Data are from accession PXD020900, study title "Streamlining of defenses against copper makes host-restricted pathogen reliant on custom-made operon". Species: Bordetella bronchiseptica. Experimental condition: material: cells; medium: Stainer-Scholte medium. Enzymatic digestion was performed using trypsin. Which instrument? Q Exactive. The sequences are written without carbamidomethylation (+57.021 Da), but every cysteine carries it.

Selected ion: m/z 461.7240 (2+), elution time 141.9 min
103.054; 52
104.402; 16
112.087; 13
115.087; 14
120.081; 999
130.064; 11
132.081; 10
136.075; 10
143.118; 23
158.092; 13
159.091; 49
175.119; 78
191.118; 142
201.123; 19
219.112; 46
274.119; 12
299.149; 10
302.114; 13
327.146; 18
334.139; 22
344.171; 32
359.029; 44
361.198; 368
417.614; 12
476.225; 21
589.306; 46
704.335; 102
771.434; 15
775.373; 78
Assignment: FADLDWR [99%]
Mods: none
Elemental formula: C43H59N11O12
Monoisotopic mass: 921.4345 Da
Mass error: -1.1 ppm
Intensity explained: 89%
Bond coverage: 6 of 6
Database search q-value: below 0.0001
Neutral mass: 921.433 Da
Peak labels:
y1 175.12
y2 361.20
y3 476.23
y4 589.31
y5 704.34
y6 775.37
b2 219.11
b3 334.14
y1-NH3 158.09
y2-NH3 344.17
a2 191.12
internal-DW-CO 274.12
internal-DW 302.11
imm R-NH3 112.09
imm F 120.08
imm W 159.09